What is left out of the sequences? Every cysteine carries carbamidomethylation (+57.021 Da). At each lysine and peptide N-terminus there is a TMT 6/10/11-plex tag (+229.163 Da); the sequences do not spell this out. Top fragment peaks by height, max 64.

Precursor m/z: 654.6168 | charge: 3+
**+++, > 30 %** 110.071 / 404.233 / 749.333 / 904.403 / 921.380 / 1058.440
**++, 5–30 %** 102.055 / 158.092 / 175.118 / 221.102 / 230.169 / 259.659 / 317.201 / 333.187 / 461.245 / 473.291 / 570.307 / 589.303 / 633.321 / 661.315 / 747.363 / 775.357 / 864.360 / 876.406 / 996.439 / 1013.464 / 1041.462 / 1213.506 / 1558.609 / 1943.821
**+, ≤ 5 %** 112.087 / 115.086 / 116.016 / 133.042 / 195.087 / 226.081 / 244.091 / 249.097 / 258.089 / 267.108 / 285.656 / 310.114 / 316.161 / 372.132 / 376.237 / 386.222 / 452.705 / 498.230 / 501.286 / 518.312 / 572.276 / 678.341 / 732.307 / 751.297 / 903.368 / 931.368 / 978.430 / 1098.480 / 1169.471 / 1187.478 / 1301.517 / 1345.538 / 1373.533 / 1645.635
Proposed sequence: SSPCNEHGDCQGAGTR (high)
Calculated monoisotopic mass: 1960.8319 Da
Precursor error: -1.7 ppm
Intensity explained: 90%
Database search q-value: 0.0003
Assignments:
immonium E 102.06
immonium H 110.07
immonium R-17 112.09
immonium C(cam) 133.04
y1-17 158.09
y1 175.12
internal-HG 195.09
internal-NE-18 226.08
whole tag 230.17
internal-NE 244.09
internal-EH-18 249.10
internal-PC 258.09
internal-EH 267.11
internal-HGD 310.11
y3-17 316.16
b1 317.20
y3 333.19
internal-PCN 372.13
a2 376.24
b2-18 386.22
b2 404.23
y5 461.25
a3 473.29
b3 501.29
y6-17 572.28
y6 589.30
a4 633.32
b4 661.32
y7-17 732.31
a5 747.36
y7 749.33
b11(2+) 751.30
b5 775.36
y8 864.36
a6 876.41
y9-18 903.37
b6 904.40
y9 921.38
a7 1013.46
b7 1041.46
y10 1058.44
b8 1098.48
y11-18 1169.47
y11 1187.48
b9 1213.51
y12 1301.52
a10 1345.54
b10 1373.53
b12 1558.61
y15 1645.64

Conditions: Sample: Nematostella vectensis. Peptides were generated by digestion with trypsin. Which instrument? Q Exactive.